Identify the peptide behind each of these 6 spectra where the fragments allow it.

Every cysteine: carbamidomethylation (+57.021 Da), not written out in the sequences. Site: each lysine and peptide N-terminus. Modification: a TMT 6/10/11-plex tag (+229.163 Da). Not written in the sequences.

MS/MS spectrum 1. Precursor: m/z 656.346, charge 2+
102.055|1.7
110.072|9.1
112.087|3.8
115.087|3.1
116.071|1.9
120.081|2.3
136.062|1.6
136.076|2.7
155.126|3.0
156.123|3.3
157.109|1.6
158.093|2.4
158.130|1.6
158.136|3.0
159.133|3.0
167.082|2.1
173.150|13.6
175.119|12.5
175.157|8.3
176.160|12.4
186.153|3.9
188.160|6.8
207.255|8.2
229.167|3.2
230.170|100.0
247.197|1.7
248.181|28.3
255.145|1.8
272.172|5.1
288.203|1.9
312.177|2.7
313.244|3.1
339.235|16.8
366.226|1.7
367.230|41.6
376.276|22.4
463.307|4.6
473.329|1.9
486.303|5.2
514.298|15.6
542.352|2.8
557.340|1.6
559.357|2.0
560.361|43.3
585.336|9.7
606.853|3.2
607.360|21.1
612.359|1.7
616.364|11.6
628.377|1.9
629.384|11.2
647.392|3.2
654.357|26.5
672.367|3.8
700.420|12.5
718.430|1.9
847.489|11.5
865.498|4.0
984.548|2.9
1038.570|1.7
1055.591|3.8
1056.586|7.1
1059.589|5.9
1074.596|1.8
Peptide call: HFAS[+79.9663]PSK, firm, 99%
PTMs: phosphorylation on S4 | Elemental formula: C51[13C]8H93N12[15N]2O17P | Species: Homo sapiens
Marked peaks:
102.055|1.7 ?
110.072|9.1 H immonium
112.087|3.8 ?
115.087|3.1 ?
116.071|1.9 ?
120.081|2.3 F immonium
136.062|1.6 ?
136.076|2.7 ?
155.126|3.0 ?
156.123|3.3 ?
157.109|1.6 ?
158.093|2.4 ?
158.130|1.6 ?
158.136|3.0 ?
159.133|3.0 ?
167.082|2.1 ?
173.150|13.6 ?
175.119|12.5 ?
175.157|8.3 ?
176.160|12.4 ?
186.153|3.9 ?
188.160|6.8 ?
207.255|8.2 ?
229.167|3.2 ?
230.170|100.0 whole tag
247.197|1.7 ?
248.181|28.3 ?
255.145|1.8 ?
272.172|5.1 ?
288.203|1.9 ?
312.177|2.7 ?
313.244|3.1 ?
339.235|16.8 a1
366.226|1.7 ?
367.230|41.6 b1
376.276|22.4 y1
463.307|4.6 y2
473.329|1.9 ?
486.303|5.2 a2
514.298|15.6 b2
542.352|2.8 y3-H2O
557.340|1.6 a3
559.357|2.0 ?
560.361|43.3 y3
585.336|9.7 b3
606.853|3.2 ?
607.360|21.1 precursor-H3PO4^2
612.359|1.7 ?
616.364|11.6 ?
628.377|1.9 ?
629.384|11.2 y4-H3PO4
647.392|3.2 ?
654.357|26.5 b4-H3PO4
672.367|3.8 ?
700.420|12.5 y5-H3PO4
718.430|1.9 ?
847.489|11.5 y6-H3PO4
865.498|4.0 ?
984.548|2.9 ?
1038.570|1.7 ?
1055.591|3.8 ?
1056.586|7.1 ?
1059.589|5.9 ?
1074.596|1.8 ?

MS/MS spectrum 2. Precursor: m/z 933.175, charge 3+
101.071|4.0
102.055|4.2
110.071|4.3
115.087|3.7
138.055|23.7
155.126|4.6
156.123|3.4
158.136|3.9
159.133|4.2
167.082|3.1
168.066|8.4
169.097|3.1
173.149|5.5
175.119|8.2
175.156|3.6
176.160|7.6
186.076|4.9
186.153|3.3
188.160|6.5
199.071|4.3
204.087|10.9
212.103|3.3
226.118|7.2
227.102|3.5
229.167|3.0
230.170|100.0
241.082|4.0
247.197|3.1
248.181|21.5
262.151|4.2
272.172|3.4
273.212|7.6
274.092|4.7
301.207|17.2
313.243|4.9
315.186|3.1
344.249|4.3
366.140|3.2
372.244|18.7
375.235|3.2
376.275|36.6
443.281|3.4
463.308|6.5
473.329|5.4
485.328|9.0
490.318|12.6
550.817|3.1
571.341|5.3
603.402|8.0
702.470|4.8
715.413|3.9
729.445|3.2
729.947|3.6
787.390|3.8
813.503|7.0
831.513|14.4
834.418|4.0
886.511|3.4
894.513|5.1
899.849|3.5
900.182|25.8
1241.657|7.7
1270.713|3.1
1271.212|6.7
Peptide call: AAITETQRKPS[+79.9663]EDEVLNK as its M+1 isotope, firm, 98%
PTMs: phosphorylation on S11 | Elemental formula: C109[13C]12H206N28[15N]3O41P | Species: Homo sapiens
Marked peaks:
101.071|4.0 Q immonium
102.055|4.2 E immonium
110.071|4.3 ?
115.087|3.7 ?
138.055|23.7 ?
155.126|4.6 ?
156.123|3.4 ?
158.136|3.9 ?
159.133|4.2 ?
167.082|3.1 ?
168.066|8.4 ?
169.097|3.1 ?
173.149|5.5 ?
175.119|8.2 ?
175.156|3.6 ?
176.160|7.6 ?
186.076|4.9 ?
186.153|3.3 ?
188.160|6.5 ?
199.071|4.3 ?
204.087|10.9 ?
212.103|3.3 ?
226.118|7.2 ?
227.102|3.5 ?
229.167|3.0 ?
230.170|100.0 whole tag
241.082|4.0 ?
247.197|3.1 ?
248.181|21.5 ?
262.151|4.2 ?
272.172|3.4 ?
273.212|7.6 a1
274.092|4.7 ?
301.207|17.2 b1
313.243|4.9 ?
315.186|3.1 ?
344.249|4.3 a2
366.140|3.2 ?
372.244|18.7 b2
375.235|3.2 ?
376.275|36.6 y1
443.281|3.4 ?
463.308|6.5 ?
473.329|5.4 ?
485.328|9.0 b3
490.318|12.6 y2
550.817|3.1 b8^2
571.341|5.3 ?
603.402|8.0 y3
702.470|4.8 y4
715.413|3.9 b5
729.445|3.2 b9^2
729.947|3.6 b9^2 13C
787.390|3.8 ?
813.503|7.0 y5-H2O
831.513|14.4 y5
834.418|4.0 ?
886.511|3.4 ?
894.513|5.1 ?
899.849|3.5 ?
900.182|25.8 precursor-H3PO4^3
1241.657|7.7 y9-H3PO4
1270.713|3.1 ?
1271.212|6.7 ?

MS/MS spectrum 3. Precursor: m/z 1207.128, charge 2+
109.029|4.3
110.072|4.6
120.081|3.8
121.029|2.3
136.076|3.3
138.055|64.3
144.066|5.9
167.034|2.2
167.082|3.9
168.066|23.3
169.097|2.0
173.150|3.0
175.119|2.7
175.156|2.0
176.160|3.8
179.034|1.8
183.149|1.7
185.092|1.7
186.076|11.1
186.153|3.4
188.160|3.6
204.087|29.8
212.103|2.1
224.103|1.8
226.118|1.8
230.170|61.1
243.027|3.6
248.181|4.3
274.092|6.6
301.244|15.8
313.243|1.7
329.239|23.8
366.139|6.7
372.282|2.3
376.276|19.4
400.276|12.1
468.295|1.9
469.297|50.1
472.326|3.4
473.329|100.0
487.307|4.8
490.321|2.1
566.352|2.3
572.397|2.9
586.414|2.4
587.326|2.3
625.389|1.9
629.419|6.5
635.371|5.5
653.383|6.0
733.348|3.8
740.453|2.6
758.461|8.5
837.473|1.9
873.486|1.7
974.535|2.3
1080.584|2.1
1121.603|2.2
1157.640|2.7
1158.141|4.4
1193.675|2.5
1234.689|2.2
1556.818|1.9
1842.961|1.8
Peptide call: unknown

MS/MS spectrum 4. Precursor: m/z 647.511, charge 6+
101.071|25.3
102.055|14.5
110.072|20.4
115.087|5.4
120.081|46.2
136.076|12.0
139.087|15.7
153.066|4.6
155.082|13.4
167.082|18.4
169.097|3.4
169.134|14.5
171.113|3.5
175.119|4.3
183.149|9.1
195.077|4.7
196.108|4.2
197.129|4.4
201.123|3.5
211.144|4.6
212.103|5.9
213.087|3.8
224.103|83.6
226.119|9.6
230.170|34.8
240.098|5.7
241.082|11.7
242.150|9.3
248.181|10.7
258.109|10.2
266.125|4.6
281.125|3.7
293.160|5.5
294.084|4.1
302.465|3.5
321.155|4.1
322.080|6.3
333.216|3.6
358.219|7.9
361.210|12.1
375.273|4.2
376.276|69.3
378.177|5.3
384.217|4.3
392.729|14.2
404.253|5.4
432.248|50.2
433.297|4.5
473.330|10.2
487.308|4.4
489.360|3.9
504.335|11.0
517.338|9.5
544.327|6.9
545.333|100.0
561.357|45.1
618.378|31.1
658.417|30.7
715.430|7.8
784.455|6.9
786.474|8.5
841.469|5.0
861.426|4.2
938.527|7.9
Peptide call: unidentified

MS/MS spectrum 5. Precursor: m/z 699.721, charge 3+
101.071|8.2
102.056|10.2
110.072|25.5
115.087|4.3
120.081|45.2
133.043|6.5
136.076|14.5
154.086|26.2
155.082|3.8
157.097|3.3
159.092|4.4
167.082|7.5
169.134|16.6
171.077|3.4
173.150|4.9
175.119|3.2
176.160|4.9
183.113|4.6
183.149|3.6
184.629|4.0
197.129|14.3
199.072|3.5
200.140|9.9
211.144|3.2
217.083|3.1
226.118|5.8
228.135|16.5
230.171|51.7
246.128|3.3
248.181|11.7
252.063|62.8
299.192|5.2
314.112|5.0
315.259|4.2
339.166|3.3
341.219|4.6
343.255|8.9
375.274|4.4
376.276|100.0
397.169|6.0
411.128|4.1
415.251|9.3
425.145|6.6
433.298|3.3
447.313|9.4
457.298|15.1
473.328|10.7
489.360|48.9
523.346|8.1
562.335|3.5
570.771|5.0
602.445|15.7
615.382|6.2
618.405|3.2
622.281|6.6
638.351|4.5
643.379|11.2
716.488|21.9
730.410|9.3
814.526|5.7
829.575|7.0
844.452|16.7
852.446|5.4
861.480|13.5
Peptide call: LSCT[+79.9663]LQQQINLLK, fair, 65% / LS[+79.9663]CTLQQQINLLK, speculative, 35%
Marked peaks (best match):
101.071|8.2 Q immonium
102.056|10.2 ?
110.072|25.5 ?
115.087|4.3 ?
120.081|45.2 ?
133.043|6.5 C(cam) immonium
136.076|14.5 ?
154.086|26.2 ?
155.082|3.8 ?
157.097|3.3 ?
159.092|4.4 ?
167.082|7.5 ?
169.134|16.6 ?
171.077|3.4 ?
173.150|4.9 ?
175.119|3.2 ?
176.160|4.9 ?
183.113|4.6 ?
183.149|3.6 ?
184.629|4.0 ?
197.129|14.3 ?
199.072|3.5 ?
200.140|9.9 ?
211.144|3.2 ?
217.083|3.1 ?
226.118|5.8 ?
228.135|16.5 ?
230.171|51.7 whole tag
246.128|3.3 ?
248.181|11.7 ?
252.063|62.8 ?
299.192|5.2 ?
314.112|5.0 ?
315.259|4.2 a1
339.166|3.3 ?
341.219|4.6 int. INL
343.255|8.9 b1
375.274|4.4 ?
376.276|100.0 y1
397.169|6.0 ?
411.128|4.1 ?
415.251|9.3 ?
425.145|6.6 ?
433.298|3.3 ?
447.313|9.4 ?
457.298|15.1 ?
473.328|10.7 ?
489.360|48.9 y2
523.346|8.1 ?
562.335|3.5 ?
570.771|5.0 ?
602.445|15.7 y3
615.382|6.2 ?
618.405|3.2 ?
622.281|6.6 ?
638.351|4.5 ?
643.379|11.2 ?
716.488|21.9 y4
730.410|9.3 ?
814.526|5.7 ?
829.575|7.0 y5
844.452|16.7 ?
852.446|5.4 ?
861.480|13.5 ?

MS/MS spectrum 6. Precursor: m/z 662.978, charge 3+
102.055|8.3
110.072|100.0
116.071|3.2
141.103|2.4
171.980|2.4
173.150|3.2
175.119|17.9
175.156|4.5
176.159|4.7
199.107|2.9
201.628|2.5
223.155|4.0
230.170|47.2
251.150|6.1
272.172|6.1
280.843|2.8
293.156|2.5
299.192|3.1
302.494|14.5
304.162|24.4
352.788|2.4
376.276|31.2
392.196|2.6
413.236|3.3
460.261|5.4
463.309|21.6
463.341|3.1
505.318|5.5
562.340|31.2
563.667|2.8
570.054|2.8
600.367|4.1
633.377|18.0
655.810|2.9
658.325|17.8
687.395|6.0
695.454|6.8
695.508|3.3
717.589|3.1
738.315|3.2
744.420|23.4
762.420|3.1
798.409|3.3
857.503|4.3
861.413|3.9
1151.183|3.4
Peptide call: S[+79.9663]NS[+79.9663]SIDHLGSHSK, tentative, 40% / S[+79.9663]NSS[+79.9663]IDHLGSHSK, tentative, 40% / SNS[+79.9663]S[+79.9663]IDHLGSHSK, speculative, 10%
Species: Homo sapiens
Marked peaks (best match):
102.055|8.3 ?
110.072|100.0 H immonium
116.071|3.2 ?
141.103|2.4 ?
171.980|2.4 ?
173.150|3.2 ?
175.119|17.9 ?
175.156|4.5 ?
176.159|4.7 ?
199.107|2.9 ?
201.628|2.5 ?
223.155|4.0 y2-H2O^2
230.170|47.2 whole tag
251.150|6.1 int. HL
272.172|6.1 ?
280.843|2.8 ?
293.156|2.5 ?
299.192|3.1 ?
302.494|14.5 ?
304.162|24.4 ?
352.788|2.4 ?
376.276|31.2 y1
392.196|2.6 ?
413.236|3.3 b2-H3PO4
460.261|5.4 ?
463.309|21.6 y2
463.341|3.1 ?
505.318|5.5 ?
562.340|31.2 ?
563.667|2.8 ?
570.054|2.8 ?
600.367|4.1 y3
633.377|18.0 ?
655.810|2.9 ?
658.325|17.8 ?
687.395|6.0 y4
695.454|6.8 ?
695.508|3.3 ?
717.589|3.1 ?
738.315|3.2 ?
744.420|23.4 y5
762.420|3.1 ?
798.409|3.3 ?
857.503|4.3 y6
861.413|3.9 ?
1151.183|3.4 ?

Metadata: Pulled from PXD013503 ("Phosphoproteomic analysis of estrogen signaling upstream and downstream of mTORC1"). The specimen is from Homo sapiens. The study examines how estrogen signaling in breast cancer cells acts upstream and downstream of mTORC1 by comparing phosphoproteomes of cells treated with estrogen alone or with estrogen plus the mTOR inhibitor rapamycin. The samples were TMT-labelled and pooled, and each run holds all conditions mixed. Acquisition was done on Q Exactive.